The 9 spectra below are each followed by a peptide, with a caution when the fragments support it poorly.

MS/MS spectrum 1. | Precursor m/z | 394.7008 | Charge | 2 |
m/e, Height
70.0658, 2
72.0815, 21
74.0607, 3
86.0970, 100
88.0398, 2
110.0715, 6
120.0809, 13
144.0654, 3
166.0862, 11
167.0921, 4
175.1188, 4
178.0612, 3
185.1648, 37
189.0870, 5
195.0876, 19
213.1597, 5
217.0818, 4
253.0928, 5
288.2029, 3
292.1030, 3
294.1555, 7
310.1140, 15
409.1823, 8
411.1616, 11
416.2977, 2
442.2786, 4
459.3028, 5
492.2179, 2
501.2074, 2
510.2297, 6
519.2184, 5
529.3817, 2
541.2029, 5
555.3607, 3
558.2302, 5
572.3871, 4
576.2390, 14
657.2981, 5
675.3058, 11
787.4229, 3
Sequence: no confident match

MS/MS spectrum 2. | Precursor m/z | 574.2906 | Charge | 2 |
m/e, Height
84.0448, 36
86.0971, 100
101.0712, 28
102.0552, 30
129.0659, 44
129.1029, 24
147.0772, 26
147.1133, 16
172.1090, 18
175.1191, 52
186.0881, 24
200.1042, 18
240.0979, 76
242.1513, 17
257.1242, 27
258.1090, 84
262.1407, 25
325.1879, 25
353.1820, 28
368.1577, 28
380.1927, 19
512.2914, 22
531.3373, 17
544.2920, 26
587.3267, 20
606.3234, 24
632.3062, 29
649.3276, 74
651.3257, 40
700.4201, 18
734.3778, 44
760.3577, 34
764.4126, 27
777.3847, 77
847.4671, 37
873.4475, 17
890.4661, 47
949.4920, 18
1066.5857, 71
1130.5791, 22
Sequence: unassigned

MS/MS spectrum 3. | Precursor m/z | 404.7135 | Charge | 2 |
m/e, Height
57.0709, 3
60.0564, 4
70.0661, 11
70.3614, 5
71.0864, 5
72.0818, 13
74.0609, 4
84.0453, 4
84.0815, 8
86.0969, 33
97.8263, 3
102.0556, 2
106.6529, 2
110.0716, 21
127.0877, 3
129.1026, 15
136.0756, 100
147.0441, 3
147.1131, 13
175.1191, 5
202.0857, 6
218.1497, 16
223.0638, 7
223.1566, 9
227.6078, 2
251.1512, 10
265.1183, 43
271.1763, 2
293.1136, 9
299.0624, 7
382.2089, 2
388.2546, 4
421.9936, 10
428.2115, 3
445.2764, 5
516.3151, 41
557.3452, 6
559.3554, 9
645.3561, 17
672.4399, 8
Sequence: YEAGGIAK
Match probability: 95%
Modifications: none
Chemical formula: C36H57N9O12
Bond coverage: 6 of 7
Residues the ladder does not order: G5-I6
Assigned peaks: y1 +K (147.1131); y2 +A (218.1497); y4 +GI (388.2546); y5 +G (445.2764); y6 +A (516.3151); y7 +E (645.3561); b2 +YE (293.1136); y1-H2O (129.1026); a2 (265.1183); E-H2O immonium (84.0453); K-NH3 immonium (84.0815); L/I immonium (86.0969); E immonium (102.0556); Y immonium (136.0756)

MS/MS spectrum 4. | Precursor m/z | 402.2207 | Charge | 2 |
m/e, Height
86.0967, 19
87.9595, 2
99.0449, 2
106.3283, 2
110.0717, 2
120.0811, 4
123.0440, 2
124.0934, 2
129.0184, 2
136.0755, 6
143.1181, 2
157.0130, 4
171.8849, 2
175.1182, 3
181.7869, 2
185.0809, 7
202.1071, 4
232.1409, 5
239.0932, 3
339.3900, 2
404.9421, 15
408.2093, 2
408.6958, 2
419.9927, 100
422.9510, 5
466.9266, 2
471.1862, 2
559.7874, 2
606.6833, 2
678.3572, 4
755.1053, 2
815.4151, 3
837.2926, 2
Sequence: no reliable match

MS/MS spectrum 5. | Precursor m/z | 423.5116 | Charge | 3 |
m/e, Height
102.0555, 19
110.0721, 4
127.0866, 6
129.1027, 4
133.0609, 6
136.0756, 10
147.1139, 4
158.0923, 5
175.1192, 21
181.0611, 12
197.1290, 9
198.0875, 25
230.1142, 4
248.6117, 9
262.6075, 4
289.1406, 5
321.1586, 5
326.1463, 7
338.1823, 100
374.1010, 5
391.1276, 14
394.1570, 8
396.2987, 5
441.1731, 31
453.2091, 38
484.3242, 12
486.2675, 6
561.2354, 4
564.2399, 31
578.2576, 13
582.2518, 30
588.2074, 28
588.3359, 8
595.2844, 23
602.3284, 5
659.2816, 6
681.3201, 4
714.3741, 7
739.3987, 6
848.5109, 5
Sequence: no reliable match

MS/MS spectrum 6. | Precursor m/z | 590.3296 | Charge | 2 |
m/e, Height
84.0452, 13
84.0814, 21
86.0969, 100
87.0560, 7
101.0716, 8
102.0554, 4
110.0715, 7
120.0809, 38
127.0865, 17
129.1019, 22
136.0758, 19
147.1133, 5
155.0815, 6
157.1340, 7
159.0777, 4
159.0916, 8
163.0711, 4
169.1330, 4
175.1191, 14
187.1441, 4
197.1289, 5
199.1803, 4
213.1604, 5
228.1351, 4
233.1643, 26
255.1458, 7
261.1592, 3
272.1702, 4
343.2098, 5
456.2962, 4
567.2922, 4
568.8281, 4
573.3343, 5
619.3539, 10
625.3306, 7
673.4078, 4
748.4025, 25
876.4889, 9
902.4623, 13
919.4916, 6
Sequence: none found

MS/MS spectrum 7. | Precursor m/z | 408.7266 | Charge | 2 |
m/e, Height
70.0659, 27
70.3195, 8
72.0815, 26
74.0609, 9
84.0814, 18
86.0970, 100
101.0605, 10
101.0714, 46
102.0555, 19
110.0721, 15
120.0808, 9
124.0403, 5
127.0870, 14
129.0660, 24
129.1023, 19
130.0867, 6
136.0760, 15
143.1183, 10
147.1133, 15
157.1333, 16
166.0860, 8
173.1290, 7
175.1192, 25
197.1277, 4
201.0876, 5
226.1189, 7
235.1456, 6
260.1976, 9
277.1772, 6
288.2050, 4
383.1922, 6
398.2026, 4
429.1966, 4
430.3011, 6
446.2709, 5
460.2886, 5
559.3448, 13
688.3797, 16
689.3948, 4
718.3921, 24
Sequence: unknown

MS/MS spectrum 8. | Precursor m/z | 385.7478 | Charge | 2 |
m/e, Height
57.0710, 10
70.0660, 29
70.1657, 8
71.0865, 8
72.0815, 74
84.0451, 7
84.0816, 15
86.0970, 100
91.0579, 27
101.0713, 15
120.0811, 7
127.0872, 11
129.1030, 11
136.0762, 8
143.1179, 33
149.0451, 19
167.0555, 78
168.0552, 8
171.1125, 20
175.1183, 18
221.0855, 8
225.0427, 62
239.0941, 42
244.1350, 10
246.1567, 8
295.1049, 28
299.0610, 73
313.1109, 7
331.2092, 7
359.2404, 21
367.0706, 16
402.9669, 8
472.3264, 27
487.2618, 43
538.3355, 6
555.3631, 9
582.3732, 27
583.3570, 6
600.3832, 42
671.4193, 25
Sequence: VAQILAR
Match probability: 95%
Modifications: none
Chemical formula: C34H63N11O9
Bond coverage: 6 of 6
Residues the ladder does not order: none
Assigned peaks: y1 +R (175.1183); y2 +A (246.1567); y3 +L (359.2404); y4 +I (472.3264); y5 +Q (600.3832); y6 +A (671.4193); b2 +VA (171.1125); y5-NH3 (583.3570); a2 (143.1179); V immonium (72.0815); Q-NH3 immonium (84.0451); L/I immonium (86.0970); Q immonium (101.0713)

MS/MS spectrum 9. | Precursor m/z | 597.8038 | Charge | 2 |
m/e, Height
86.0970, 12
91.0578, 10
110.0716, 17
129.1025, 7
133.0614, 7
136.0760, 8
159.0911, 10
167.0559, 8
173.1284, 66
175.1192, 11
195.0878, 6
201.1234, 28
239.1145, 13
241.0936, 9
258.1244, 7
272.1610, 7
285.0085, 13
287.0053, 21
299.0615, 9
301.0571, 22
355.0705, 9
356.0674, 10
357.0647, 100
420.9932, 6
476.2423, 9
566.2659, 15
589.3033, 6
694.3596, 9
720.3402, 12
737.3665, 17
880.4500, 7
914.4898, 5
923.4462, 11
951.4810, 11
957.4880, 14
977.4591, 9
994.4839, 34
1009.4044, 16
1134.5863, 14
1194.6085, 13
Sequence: no reliable match

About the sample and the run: The sample is from Pseudomonas aeruginosa BWHPSA046. The digestion used trypsin. Acquisition was done on Q Exactive Plus. Fragments with a clear isotope pattern were recalculated as singly charged ions.